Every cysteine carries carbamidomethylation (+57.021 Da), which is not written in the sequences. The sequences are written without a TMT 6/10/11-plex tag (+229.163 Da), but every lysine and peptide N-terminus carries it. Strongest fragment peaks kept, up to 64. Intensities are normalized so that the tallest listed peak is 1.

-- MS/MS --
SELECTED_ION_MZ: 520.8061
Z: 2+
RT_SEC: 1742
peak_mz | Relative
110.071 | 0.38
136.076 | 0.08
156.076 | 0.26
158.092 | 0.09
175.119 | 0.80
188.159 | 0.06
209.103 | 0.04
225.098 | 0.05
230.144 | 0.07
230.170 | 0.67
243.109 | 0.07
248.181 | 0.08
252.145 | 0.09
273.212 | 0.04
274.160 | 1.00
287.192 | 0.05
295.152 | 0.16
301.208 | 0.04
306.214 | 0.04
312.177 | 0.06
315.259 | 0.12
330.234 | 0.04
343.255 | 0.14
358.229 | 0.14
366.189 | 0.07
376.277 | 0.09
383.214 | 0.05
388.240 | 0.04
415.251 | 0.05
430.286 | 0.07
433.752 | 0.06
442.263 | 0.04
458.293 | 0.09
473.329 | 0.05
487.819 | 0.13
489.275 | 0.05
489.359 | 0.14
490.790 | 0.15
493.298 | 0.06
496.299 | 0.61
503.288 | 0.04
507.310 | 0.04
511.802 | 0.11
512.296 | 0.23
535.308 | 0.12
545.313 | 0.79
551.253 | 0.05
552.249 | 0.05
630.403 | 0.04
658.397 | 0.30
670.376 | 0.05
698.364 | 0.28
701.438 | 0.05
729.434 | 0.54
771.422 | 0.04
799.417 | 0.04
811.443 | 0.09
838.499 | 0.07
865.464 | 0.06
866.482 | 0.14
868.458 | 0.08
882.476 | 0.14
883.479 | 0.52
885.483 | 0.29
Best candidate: LSDIAHR
Match probability: 99%
Modified residues: only the fixed ones
Formula: C42[13C]4H78N13[15N]O13
Intensity explained: 54%
Backbone bonds with an ion: 6 of 6
Peptide ends: one end was not made by the enzyme
Stretches of unproven order: none
Peaks accounted for: imm(H) = 110.071, y1-NH3 = 158.092, y1 = 175.119, int. AH = 209.103, cleaved tag = 230.170, y2-NH3 = 295.152, y2 = 312.177, a1 = 315.259, b1 = 343.255, y3-NH3 = 366.189, y3 = 383.214, b2 = 430.286, b6(2+) = 433.752, y4 = 496.299, p-H2O(2+) = 511.802, p-NH3(2+) = 512.296, b3 = 545.313, a4 = 630.403, b4 = 658.397, y6 = 698.364, a5 = 701.438, b5 = 729.434

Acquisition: The study's record names Homo sapiens and Mus musculus. Sample details: method: TMT isobaric labelling, high pH reversed-phase fractionation, nanoLC-MS/MS DDA; fraction: fraction 10. Proteins were cut into peptides with trypsin. The fragmentation method was HCD.